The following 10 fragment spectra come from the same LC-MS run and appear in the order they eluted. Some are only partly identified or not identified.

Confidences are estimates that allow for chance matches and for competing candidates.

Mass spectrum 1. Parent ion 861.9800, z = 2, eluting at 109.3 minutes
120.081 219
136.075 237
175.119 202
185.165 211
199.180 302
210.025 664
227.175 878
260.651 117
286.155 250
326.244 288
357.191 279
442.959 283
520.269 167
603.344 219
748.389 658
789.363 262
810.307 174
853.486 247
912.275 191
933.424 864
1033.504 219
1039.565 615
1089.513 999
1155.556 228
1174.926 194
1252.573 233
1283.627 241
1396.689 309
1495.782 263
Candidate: IIVLEDGEHLESVIR selected as M+1
Certainty: firm
Species: Caenorhabditis elegans
Peak identities: 175.119 is y(1), 199.180 is a(2), 227.175 is b(2), 326.244 is b(3), 603.344 is y(5), 748.389 is y(13) 2+, 853.486 is y(7), 1039.565 is y(9), 1283.627 is y(11), 1396.689 is y(12), 1495.782 is y(13)

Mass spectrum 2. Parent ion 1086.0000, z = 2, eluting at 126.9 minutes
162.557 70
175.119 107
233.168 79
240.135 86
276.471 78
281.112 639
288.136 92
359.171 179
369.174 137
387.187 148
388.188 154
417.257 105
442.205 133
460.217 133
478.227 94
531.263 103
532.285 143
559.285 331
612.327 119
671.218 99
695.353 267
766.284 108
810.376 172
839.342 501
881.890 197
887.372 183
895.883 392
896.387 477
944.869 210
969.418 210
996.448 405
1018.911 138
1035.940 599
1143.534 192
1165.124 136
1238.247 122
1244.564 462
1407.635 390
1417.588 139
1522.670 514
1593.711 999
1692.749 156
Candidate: AGFTTVADYTFWDYDNKR selected as M+1
Certainty: firm
Species: Caenorhabditis elegans
Peak identities: 175.119 is y(1), 359.171 is b(4)-H2O, 387.187 is internal-TVAD, 417.257 is y(3), 460.217 is b(5)-H2O, 478.227 is b(5), 532.285 is y(4), 559.285 is b(6)-H2O, 695.353 is y(5), 810.376 is y(6), 996.448 is y(7), 1143.534 is y(8), 1244.564 is y(9), 1407.635 is y(10), 1522.670 is y(11), 1593.711 is y(12), 1692.749 is y(13)

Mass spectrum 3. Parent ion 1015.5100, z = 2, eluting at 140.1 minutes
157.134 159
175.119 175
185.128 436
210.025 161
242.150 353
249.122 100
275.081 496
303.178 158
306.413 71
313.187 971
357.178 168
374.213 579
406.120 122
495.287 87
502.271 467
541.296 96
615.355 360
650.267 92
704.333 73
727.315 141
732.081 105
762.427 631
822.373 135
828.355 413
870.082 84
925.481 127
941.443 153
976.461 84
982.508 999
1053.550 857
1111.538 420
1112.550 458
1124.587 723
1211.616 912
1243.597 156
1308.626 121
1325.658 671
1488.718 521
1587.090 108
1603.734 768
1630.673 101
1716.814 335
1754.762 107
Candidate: ALQLDYNSAAGYFLQAQR selected as M+1
Certainty: firm
Species: Caenorhabditis elegans
Peak identities: 157.134 is a(2), 175.119 is y(1), 185.128 is b(2), 242.150 is internal-LQ, 303.178 is y(2), 313.187 is b(3), 357.178 is internal-QLD, 374.213 is y(3), 502.271 is y(4), 541.296 is b(5), 615.355 is y(5), 762.427 is y(6), 925.481 is y(7), 976.461 is b(9), 982.508 is y(8), 1053.550 is y(9), 1124.587 is y(10), 1211.616 is y(11), 1308.626 is y(12)-NH3, 1325.658 is y(12), 1488.718 is y(13), 1603.734 is y(14), 1716.814 is y(15)

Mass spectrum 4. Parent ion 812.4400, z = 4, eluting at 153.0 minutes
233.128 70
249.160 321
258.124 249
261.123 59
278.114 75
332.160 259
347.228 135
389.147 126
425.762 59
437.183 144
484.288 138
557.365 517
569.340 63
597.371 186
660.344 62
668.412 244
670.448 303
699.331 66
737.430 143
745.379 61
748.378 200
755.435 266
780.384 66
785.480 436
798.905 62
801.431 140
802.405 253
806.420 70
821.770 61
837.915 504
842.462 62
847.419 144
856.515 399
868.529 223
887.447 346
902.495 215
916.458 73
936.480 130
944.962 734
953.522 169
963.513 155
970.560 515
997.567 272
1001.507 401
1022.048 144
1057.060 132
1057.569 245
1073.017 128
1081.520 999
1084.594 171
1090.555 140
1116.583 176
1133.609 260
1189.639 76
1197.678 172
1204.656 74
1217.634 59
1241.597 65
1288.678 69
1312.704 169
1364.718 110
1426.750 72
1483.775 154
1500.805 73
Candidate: DRVILASLESLDNGKPYAVAYNADLPLSIK selected as M+1
Certainty: good
Species: Caenorhabditis elegans
Peak identities: 233.128 is internal-PY-CO, 261.123 is internal-PY, 278.114 is internal-YN, 332.160 is internal-PYA, 347.228 is y(3), 425.762 is b(8)-H2O 2+, 484.288 is b(4), 557.365 is y(5), 597.371 is b(5), 668.412 is b(6), 670.448 is y(6), 737.430 is b(7)-H2O, 755.435 is b(7), 785.480 is y(7), 856.515 is y(8), 868.529 is b(8), 936.480 is b(17) 2+, 953.522 is y(9)-NH3, 963.513 is b(18)-NH3 2+, 970.560 is y(9), 997.567 is b(9), 1057.060 is b(20) 2+, 1057.569 is b(20) 2+ M+1, 1084.594 is b(10), 1116.583 is y(10)-NH3, 1133.609 is y(10), 1189.639 is y(22) 2+, 1197.678 is b(11), 1204.656 is y(11), 1288.678 is b(24) 2+, 1312.704 is b(12), 1426.750 is b(13), 1483.775 is b(14)

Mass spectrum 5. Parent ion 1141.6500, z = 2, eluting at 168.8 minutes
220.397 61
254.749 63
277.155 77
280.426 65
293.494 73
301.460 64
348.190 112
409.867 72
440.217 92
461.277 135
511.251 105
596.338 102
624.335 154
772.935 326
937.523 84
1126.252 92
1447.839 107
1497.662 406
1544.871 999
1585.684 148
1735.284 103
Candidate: LYYLALPPSVFNVVSTELKK selected as M+1
Certainty: good
Species: Caenorhabditis elegans
Peak identities: 277.155 is b(2), 348.190 is internal-YLA, 440.217 is b(3), 461.277 is internal-YLAL, 511.251 is internal-YYLA, 624.335 is b(5), 772.935 is y(14) 2+, 1544.871 is y(14)

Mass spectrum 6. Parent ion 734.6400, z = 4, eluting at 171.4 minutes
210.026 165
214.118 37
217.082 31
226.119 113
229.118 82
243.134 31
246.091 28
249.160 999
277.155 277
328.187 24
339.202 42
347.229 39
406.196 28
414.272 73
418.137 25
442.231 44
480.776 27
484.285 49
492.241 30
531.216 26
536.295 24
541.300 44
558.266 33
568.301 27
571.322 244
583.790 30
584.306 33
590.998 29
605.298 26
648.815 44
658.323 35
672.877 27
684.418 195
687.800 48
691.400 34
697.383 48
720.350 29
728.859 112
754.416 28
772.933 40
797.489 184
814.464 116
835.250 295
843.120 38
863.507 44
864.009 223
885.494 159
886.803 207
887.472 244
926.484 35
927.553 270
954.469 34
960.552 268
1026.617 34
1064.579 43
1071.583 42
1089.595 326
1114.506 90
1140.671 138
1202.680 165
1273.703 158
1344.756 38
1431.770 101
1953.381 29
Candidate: YIMNDGIKTEPQLSAAIEYLLSHTVK selected as M+1
Certainty: good
Other candidates: YIMN[Deamidated]DGIKTEPQLSAAIEYLLSHTVK, speculative
Species: Caenorhabditis elegans
Peak identities (first sequence): 226.119 is internal-PQ, 243.134 is internal-IE, 246.091 is internal-MN, 249.160 is a(2), 277.155 is b(2), 339.202 is internal-PQL, 347.229 is y(3), 406.196 is internal-IEY, 418.137 is internal-MNDG, 480.776 is y(8) 2+, 484.285 is y(4), 536.295 is y(9)-H2O 2+, 571.322 is y(5), 672.877 is y(12) 2+, 772.933 is y(14) 2+, 797.489 is y(7), 843.120 is y(23) 3+, 885.494 is y(16) 2+, 886.803 is y(24) 3+, 960.552 is y(8), 1064.579 is y(19) 2+, 1071.583 is y(9)-H2O, 1089.595 is y(9), 1202.680 is y(10), 1273.703 is y(11), 1344.756 is y(12), 1431.770 is y(13)

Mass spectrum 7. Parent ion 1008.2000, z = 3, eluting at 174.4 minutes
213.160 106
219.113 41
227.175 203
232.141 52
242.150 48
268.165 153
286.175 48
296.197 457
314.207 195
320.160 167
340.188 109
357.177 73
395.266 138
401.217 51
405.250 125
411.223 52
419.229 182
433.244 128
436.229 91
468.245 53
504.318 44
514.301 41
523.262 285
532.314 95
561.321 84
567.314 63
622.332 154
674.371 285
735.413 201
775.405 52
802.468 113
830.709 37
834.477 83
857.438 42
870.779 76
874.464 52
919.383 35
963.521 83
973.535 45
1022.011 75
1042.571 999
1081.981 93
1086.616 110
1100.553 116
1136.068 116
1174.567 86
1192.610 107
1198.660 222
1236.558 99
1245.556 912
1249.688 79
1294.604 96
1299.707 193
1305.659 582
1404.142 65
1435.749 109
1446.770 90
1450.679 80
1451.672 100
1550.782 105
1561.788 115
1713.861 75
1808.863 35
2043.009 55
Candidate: IISVPEIAGVSELYDWYANVKPTTEVK selected as M+1
Certainty: good
Species: Caenorhabditis elegans
Peak identities: 227.175 is b(2), 242.150 is internal-IAG, 296.197 is b(3)-H2O, 314.207 is b(3), 340.188 is internal-PEI, 395.266 is b(4)-H2O, 411.223 is internal-PEIA, 468.245 is internal-PEIAG, 567.314 is internal-PEIAGV, 674.371 is y(6), 802.468 is y(7), 857.438 is y(14) 2+, 1022.011 is y(17) 2+, 1086.616 is y(10), 1249.688 is y(11), 1435.749 is y(12), 1550.782 is y(13), 1713.861 is y(14), 2043.009 is y(17)

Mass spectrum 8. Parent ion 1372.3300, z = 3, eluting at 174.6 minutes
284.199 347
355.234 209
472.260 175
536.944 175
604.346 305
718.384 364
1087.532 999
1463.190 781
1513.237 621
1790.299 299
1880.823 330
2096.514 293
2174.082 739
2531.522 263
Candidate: GILAYTEDQVVSTDFVSDPHSSIFDAGAC[Carbamidomethyl]ISLNPNFVK selected as M+1
Certainty: tentative
Peak identities: 284.199 is b(3), 355.234 is b(4), 604.346 is y(5), 718.384 is y(6), 1087.532 is y(20) 2+, 1463.190 is y(27) 2+, 1790.299 is y(33)-NH3 2+, 2174.082 is y(20)

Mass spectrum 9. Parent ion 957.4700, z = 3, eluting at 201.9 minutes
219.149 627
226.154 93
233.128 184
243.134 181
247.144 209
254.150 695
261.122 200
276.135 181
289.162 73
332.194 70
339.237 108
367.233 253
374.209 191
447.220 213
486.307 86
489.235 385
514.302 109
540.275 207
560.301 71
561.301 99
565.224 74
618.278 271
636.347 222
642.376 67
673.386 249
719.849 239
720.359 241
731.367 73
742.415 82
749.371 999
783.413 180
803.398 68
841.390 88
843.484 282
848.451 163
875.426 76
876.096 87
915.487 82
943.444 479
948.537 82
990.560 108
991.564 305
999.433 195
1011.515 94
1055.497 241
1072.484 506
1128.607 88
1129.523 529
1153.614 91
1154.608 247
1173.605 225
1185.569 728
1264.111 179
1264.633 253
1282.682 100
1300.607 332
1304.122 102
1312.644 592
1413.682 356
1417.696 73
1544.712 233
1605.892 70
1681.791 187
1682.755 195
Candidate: FVPGVLFIDEAHMLDIEC[Carbamidomethyl]FSFLNR selected as M+1
Certainty: firm
Species: Caenorhabditis elegans
Peak identities: 219.149 is a(2), 247.144 is b(2), 254.150 is internal-VPG, 289.162 is y(2), 367.233 is internal-PGVL, 514.302 is internal-PGVLF, 636.347 is y(5), 783.413 is y(6), 841.390 is y(13) 2+, 943.444 is y(7), 1055.497 is y(17) 2+, 1072.484 is y(8), 1185.569 is y(9), 1300.607 is y(10), 1413.682 is y(11), 1544.712 is y(12), 1681.791 is y(13)

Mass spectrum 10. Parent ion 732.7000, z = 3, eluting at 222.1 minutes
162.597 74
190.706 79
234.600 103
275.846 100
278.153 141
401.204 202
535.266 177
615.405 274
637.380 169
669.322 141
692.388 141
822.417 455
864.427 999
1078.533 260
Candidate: ASLEIVDLFEDVGDGIMLMK selected as M+1
Certainty: good
Species: Caenorhabditis elegans
Peak identities: 278.153 is y(2), 401.204 is b(4), 669.322 is y(12)-NH3 2+, 692.388 is y(6), 864.427 is y(8), 1078.533 is y(10)

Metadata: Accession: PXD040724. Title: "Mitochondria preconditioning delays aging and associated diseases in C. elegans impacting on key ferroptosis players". organism=Caenorhabditis elegans. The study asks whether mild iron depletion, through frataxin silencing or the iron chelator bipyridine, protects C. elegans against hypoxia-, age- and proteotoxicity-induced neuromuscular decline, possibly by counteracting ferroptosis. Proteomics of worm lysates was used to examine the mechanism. Sample details: material: whole worms; extract: tryptic digest of worm lysate. The protein sample was treated with trypsin for digestion. Instrument used: Q Exactive.